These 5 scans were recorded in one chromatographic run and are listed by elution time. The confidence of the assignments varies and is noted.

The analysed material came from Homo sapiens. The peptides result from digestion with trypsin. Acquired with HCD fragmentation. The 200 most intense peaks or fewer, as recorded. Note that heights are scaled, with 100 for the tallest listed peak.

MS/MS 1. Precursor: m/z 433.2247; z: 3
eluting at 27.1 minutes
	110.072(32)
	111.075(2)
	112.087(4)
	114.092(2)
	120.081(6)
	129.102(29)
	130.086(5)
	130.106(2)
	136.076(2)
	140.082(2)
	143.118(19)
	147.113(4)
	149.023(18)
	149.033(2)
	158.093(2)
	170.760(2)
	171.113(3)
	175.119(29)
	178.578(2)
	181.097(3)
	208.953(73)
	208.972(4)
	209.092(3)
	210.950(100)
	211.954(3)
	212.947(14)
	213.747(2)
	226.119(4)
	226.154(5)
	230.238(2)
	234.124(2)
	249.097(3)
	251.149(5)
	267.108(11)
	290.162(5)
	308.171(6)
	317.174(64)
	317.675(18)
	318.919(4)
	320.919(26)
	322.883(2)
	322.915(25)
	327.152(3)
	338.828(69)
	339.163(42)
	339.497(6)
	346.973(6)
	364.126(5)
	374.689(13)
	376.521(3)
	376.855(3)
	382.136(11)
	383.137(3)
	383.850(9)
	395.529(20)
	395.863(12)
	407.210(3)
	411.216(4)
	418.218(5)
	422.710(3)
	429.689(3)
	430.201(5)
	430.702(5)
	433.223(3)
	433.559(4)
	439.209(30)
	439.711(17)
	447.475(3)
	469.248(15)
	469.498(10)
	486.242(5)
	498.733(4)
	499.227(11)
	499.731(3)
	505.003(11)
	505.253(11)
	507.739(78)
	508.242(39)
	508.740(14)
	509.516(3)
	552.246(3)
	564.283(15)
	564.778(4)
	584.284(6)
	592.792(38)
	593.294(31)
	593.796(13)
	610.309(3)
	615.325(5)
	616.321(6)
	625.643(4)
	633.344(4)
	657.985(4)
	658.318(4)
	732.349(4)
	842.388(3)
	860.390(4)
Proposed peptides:
1. LGIHEDSTNRR: highly likely, 90%
Calculated monoisotopic mass: 1296.6535 Da; Cleavages seen: 7 of 10; Order not fixed by the main ion series: S7-R10
Assignments: 175.119 is y1 | 633.344 is y5 | 317.174 is y5^2 | 374.689 is y6^2 | 439.209 is y7^2 | 507.739 is y8^2 | 338.828 is y8^3 | 564.283 is y9^2 | 376.521 is y9^3 | 592.792 is y10^2 | 395.529 is y10^3 | 171.113 is b2 | 158.093 is y1-NH3 | 616.321 is y5-NH3 | 308.171 is y5-H2O^2 | 860.390 is y7-NH3 | 430.201 is y7-H2O^2 | 498.733 is y8-H2O^2 | 499.227 is y8-NH3^2 | 584.284 is y10-NH3^2 | 143.118 is a2 | 433.223 is precursor^3 | 364.126 is int. HED-H2O | 382.136 is int. HED | 110.072 is H immonium | 112.087 is R-NH3 immonium | 111.075 is H immonium+i | 317.675 is y5^2+i | 339.163 is y8^3+i | 339.497 is y8^3+2i | 376.855 is y9^3+i | 383.137 is int. HED+i | 395.863 is y10^3+i | 430.702 is y7-H2O^2+i | 433.559 is precursor^3+i | 439.711 is y7^2+i | 499.731 is y8-NH3^2+i | 508.242 is y8^2+i | 508.740 is y8^2+2i | 593.294 is y10^2+i | 593.796 is y10^2+2i

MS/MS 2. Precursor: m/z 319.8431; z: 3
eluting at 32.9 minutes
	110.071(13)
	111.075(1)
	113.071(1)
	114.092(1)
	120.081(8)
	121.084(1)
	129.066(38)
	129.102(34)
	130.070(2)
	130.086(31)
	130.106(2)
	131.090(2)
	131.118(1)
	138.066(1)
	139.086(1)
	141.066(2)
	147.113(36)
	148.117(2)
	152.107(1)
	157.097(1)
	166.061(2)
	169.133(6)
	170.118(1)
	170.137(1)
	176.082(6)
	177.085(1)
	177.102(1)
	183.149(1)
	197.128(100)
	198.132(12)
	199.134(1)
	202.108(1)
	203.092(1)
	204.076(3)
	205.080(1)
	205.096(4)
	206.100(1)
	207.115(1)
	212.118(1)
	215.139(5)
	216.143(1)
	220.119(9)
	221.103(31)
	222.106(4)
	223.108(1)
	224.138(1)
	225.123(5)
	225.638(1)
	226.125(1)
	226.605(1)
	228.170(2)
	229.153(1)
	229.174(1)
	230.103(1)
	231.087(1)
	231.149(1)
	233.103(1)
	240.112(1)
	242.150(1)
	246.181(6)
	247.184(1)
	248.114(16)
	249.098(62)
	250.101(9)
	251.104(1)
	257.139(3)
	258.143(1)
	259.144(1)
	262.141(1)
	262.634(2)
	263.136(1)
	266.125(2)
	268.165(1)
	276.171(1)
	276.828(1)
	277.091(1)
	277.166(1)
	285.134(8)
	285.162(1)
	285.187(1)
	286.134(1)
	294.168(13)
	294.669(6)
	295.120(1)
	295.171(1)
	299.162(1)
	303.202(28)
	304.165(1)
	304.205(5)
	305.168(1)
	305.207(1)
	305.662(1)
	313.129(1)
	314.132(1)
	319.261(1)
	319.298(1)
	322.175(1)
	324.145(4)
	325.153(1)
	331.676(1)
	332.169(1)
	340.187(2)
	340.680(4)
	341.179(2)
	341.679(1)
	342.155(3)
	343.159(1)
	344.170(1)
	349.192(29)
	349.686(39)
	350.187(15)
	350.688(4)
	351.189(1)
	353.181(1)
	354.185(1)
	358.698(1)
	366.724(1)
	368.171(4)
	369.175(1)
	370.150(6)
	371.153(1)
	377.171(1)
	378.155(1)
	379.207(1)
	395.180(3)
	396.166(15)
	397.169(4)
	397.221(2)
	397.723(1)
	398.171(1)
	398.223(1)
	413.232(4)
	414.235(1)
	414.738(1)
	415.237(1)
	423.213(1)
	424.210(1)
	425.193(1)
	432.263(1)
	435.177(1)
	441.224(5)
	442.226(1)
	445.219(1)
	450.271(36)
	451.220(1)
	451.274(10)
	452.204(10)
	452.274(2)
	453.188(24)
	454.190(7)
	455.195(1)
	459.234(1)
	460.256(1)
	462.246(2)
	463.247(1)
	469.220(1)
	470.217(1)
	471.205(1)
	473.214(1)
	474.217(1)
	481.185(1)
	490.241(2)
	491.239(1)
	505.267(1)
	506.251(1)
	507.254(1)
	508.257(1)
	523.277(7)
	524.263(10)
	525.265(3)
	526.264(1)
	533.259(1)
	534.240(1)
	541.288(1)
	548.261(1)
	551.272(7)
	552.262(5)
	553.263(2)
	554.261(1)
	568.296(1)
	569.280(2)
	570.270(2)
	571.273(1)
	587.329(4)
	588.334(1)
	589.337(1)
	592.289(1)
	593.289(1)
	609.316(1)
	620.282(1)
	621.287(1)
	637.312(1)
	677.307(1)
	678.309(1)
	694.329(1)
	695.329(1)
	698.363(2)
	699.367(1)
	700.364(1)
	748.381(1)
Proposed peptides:
1. EIQHFGVK: almost certain, 99%
Calculated monoisotopic mass: 956.5080 Da; Cleavages seen: 6 of 7; Order not fixed by the main ion series: I2-Q3
Assignments: 147.113 is y1 | 246.181 is y2 | 303.202 is y3 | 152.107 is y3^2 | 450.271 is y4 | 225.638 is y4^2 | 587.329 is y5 | 294.168 is y5^2 | 276.828 is y7^3 | 129.102 is y1-H2O | 130.086 is y1-NH3 | 228.170 is y2-H2O | 229.153 is y2-NH3 | 432.263 is y4-H2O | 698.363 is y6-NH3 | 349.686 is y6-NH3^2 | 225.123 is b2-H2O | 353.181 is b3-H2O | 490.241 is b4-H2O | 637.312 is b5-H2O | 694.329 is b6-H2O | 215.139 is a2 | 304.165 is int. FGV | 342.155 is int. HFG | 379.207 is int. IQH | 441.224 is int. HFGV | 470.217 is int. QHFG | 110.071 is H immonium | 120.081 is F immonium | 111.075 is H immonium+i | 121.084 is F immonium+i | 130.106 is y1-H2O+i | 131.090 is y1-NH3+i | 148.117 is y1+i | 216.143 is a2+i | 226.125 is b2-H2O+i | 229.174 is y2-H2O+i | 247.184 is y2+i | 277.166 is y7^3+i | 294.669 is y5^2+i | 295.171 is y5^2+2i | 304.205 is y3+i | 305.168 is int. FGV+i | 305.207 is y3+2i | 343.159 is int. HFG+i | 350.187 is y6-NH3^2+i | 350.688 is y6-NH3^2+2i | 351.189 is y6-NH3^2+3i | 354.185 is b3-H2O+i | 442.226 is int. HFGV+i | 451.274 is y4+i | 452.274 is y4+2i | 588.334 is y5+i | 589.337 is y5+2i | 695.329 is b6-H2O+i | 699.367 is y6-NH3+i | 700.364 is y6-NH3+2i

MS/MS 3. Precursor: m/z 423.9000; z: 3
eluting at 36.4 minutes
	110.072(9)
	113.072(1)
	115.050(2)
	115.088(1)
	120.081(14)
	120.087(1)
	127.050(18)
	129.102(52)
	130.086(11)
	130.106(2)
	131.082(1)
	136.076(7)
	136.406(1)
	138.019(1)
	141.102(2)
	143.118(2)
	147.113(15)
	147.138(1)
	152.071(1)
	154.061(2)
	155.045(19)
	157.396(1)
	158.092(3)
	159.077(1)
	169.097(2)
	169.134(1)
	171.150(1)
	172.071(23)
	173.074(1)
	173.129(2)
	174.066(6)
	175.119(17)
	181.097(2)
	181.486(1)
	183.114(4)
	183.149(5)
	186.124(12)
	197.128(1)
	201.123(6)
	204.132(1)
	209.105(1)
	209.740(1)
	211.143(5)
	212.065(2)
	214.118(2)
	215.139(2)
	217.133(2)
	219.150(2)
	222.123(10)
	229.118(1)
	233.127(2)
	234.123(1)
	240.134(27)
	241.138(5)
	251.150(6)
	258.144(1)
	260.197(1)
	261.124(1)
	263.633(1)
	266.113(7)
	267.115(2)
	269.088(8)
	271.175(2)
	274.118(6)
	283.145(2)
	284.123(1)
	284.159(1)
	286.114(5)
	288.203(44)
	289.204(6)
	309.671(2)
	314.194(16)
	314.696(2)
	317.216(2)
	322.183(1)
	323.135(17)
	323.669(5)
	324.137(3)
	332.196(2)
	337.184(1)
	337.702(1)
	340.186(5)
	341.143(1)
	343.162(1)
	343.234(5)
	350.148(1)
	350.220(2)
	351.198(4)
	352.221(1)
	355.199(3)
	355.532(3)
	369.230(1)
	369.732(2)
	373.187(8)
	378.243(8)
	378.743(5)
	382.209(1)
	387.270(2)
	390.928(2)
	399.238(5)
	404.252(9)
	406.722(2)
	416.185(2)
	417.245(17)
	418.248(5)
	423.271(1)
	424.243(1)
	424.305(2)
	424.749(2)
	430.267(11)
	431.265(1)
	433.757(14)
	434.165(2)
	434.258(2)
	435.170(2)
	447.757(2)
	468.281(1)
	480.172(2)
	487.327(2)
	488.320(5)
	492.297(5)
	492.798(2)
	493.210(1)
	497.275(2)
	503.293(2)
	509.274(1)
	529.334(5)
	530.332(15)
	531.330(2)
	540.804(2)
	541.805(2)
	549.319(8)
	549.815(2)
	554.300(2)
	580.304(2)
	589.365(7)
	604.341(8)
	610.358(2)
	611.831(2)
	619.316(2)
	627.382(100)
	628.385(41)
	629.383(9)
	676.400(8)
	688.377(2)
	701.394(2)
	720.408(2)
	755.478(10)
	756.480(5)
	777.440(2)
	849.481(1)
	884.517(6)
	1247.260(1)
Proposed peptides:
1. GNNVEKPLELR isolated at M+1: highly likely, 90%
Calculated monoisotopic mass: 1267.6884 Da; Cleavages seen: 9 of 10; Order not fixed by the main ion series: G1-N2
Assignments: 175.119 is y1 | 288.203 is y2 | 417.245 is y3 | 530.332 is y4 | 627.382 is y5 | 314.194 is y5^2 | 755.478 is y6 | 378.243 is y6^2 | 884.517 is y7 | 492.297 is y8^2 | 549.319 is y9^2 | 172.071 is b2 | 286.114 is b3 | 158.092 is y1-NH3 | 271.175 is y2-NH3 | 399.238 is y3-H2O | 610.358 is y5-NH3 | 369.732 is y6-NH3^2 | 433.757 is y7-H2O^2 | 540.804 is y9-NH3^2 | 154.061 is b2-H2O | 155.045 is b2-NH3 | 269.088 is b3-NH3 | 183.149 is int. PL-CO | 186.124 is int. NV-CO | 201.123 is int. VE-CO | 211.143 is int. PL | 214.118 is int. NV | 229.118 is int. VE | 240.134 is int. EK-H2O | 258.144 is int. EK | 337.184 is int. EKP-H2O | 340.186 is int. PLE | 343.162 is int. NVE | 355.199 is int. EKP | 468.281 is int. EKPL | 173.074 is b2+i | 241.138 is int. EK-H2O+i | 289.204 is y2+i | 314.696 is y5^2+i | 378.743 is y6^2+i | 418.248 is y3+i | 434.258 is y7-H2O^2+i | 492.798 is y8^2+i | 531.330 is y4+i | 628.385 is y5+i | 629.383 is y5+2i | 756.480 is y6+i

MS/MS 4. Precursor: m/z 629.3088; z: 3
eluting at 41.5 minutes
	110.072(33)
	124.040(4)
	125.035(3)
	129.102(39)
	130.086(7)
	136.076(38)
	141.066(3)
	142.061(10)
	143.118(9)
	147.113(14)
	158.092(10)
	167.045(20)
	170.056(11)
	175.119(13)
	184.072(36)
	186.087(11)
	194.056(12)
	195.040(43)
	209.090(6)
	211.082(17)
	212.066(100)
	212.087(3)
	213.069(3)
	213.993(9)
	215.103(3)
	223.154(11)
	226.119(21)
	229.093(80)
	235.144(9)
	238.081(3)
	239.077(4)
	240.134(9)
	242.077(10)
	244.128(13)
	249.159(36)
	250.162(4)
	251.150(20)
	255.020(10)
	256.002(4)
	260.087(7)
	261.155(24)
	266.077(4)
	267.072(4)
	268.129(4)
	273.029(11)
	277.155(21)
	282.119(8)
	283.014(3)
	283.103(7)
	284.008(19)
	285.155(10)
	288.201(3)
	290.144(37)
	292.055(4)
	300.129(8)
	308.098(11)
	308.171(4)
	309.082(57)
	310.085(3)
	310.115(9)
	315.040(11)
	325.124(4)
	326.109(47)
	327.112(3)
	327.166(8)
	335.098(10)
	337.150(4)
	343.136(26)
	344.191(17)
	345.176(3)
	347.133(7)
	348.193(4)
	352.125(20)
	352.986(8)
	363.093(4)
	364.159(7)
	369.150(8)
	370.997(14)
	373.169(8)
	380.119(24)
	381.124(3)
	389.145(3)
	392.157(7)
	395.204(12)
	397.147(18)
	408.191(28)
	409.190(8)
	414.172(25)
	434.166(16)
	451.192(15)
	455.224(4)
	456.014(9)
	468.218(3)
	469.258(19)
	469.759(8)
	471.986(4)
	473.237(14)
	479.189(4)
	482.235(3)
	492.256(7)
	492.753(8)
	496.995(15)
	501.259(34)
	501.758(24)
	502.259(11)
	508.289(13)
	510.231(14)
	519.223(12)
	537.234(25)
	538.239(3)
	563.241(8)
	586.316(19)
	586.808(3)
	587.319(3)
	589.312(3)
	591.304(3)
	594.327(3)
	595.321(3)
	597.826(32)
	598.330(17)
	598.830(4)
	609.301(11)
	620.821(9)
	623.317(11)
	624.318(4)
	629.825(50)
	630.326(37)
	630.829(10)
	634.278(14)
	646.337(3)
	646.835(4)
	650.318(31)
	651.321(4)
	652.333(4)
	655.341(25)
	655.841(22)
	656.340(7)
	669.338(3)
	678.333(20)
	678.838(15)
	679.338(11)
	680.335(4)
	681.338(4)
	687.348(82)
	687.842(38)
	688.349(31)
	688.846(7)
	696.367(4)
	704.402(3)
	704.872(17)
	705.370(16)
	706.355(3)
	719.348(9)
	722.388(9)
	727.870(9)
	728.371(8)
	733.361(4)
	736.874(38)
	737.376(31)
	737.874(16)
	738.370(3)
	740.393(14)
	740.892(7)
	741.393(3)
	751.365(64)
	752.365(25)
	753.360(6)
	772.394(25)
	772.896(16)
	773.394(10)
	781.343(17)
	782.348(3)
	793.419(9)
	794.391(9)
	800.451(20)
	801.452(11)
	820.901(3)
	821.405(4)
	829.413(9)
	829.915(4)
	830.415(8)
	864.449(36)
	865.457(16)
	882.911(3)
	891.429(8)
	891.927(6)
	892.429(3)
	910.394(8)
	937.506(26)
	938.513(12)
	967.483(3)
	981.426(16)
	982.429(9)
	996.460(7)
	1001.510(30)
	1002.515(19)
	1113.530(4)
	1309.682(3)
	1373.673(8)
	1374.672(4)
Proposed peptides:
1. NNNAVDSGIHLTIEM(+15.99)NK: almost certain, 99%
Calculated monoisotopic mass: 1884.9000 Da; Cleavages seen: 13 of 16; Order not fixed by the main ion series: D6-S7, G8-I9
Assignments: 147.113 is y1 | 261.155 is y2 | 408.191 is y3 | 537.234 is y4 | 650.318 is y5 | 751.365 is y6 | 864.449 is y7 | 1001.510 is y8 | 501.259 is y8^2 | 586.316 is y10^2 | 1373.673 is y12 | 736.874 is y13^2 | 772.394 is y14^2 | 829.413 is y15^2 | 229.093 is b2 | 343.136 is b3 | 414.172 is b4 | 129.102 is y1-H2O | 130.086 is y1-NH3 | 244.128 is y2-NH3 | 344.191 is y3-CH4SO | 473.237 is y4-CH4SO | 519.223 is y4-H2O | 733.361 is y6-H2O | 800.451 is y7-CH4SO | 937.506 is y8-CH4SO | 469.258 is y8-CH4SO^2 | 492.256 is y8-H2O^2 | 620.821 is y11-H2O^2 | 1309.682 is y12-CH4SO | 678.333 is y12-H2O^2 | 704.872 is y13-CH4SO^2 | 727.870 is y13-H2O^2 | 740.393 is y14-CH4SO^2 | 820.901 is y15-NH3^2 | 211.082 is b2-H2O | 212.066 is b2-NH3 | 325.124 is b3-H2O | 326.109 is b3-NH3 | 397.147 is b4-NH3 | 158.092 is int. NA-CO | 186.087 is int. NA | 215.103 is int. VD | 223.154 is int. IH-CO | 242.077 is int. DSG-H2O | 251.150 is int. IH | 260.087 is int. DSG | 285.155 is int. NAV | 300.129 is int. NNA | 308.171 is int. GIH | 373.169 is int. AVDS | 395.204 is int. SGIH | 110.072 is H immonium | 212.087 is b2-H2O+i | 213.069 is b2-NH3+i | 327.112 is b3-NH3+i | 469.759 is y8-CH4SO^2+i | 501.758 is y8^2+i | 502.259 is y8^2+2i | 538.239 is y4+i | 651.321 is y5+i | 678.838 is y12-H2O^2+i | 679.338 is y12-H2O^2+2i | 705.370 is y13-CH4SO^2+i | 728.371 is y13-H2O^2+i | 737.376 is y13^2+i | 737.874 is y13^2+2i | 738.370 is y13^2+3i | 740.892 is y14-CH4SO^2+i | 741.393 is y14-CH4SO^2+2i | 752.365 is y6+i | 772.896 is y14^2+i | 773.394 is y14^2+2i | 801.452 is y7-CH4SO+i | 821.405 is y15-NH3^2+i | 829.915 is y15^2+i | 830.415 is y15^2+2i | 865.457 is y7+i | 938.513 is y8-CH4SO+i | 1002.515 is y8+i | 1374.672 is y12+i

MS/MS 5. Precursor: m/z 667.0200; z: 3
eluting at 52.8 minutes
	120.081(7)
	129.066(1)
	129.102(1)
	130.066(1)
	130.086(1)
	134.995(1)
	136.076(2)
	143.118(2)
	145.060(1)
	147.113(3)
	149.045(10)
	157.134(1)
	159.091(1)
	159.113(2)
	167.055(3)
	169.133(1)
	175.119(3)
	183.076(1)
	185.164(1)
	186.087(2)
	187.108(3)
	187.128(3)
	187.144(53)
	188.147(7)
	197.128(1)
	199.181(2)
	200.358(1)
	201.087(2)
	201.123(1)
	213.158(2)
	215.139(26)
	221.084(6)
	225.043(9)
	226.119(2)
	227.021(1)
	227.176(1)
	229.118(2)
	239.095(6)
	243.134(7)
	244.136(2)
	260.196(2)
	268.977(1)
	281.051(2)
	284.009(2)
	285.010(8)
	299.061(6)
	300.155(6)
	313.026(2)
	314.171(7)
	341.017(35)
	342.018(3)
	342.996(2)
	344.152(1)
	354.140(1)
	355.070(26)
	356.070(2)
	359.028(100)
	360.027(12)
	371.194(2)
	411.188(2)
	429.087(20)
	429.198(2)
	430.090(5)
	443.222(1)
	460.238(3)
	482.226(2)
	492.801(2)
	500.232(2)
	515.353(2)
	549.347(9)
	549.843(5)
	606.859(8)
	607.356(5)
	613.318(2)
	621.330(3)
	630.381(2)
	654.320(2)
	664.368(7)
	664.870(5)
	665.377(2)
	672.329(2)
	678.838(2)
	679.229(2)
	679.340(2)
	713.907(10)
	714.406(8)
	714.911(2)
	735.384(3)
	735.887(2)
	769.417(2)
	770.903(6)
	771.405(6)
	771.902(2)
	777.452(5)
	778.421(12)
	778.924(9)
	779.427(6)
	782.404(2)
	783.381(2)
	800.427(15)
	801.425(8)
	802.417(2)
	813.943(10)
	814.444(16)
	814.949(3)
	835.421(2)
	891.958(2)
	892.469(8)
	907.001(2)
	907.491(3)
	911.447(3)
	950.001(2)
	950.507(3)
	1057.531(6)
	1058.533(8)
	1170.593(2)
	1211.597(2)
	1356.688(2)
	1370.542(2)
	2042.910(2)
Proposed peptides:
1. VSGQ(+0.98)AEVDDILAAVRPTTR: more likely than not, 65%
2. VSGQAEVDDILAAVRPTTR isolated at M+1: less likely, 25%
Either deamidation, or the instrument picked a heavier isotope.
Assignments under the best match: 175.119 is y1 | 630.381 is y5 | 492.801 is y9^2 | 549.347 is y10^2 | 606.859 is y11^2 | 664.368 is y12^2 | 713.907 is y13^2 | 778.421 is y14^2 | 813.943 is y15^2 | 950.507 is y18^2 | 187.108 is b2 | 672.329 is b7 | 769.417 is y14-H2O^2 | 226.119 is b3-H2O | 654.320 is b7-H2O | 159.113 is a2 | 607.356 is y11^2+i | 664.870 is y12^2+i | 665.377 is y12^2+2i | 714.406 is y13^2+i | 714.911 is y13^2+2i | 778.924 is y14^2+i | 779.427 is y14^2+2i | 814.444 is y15^2+i | 814.949 is y15^2+2i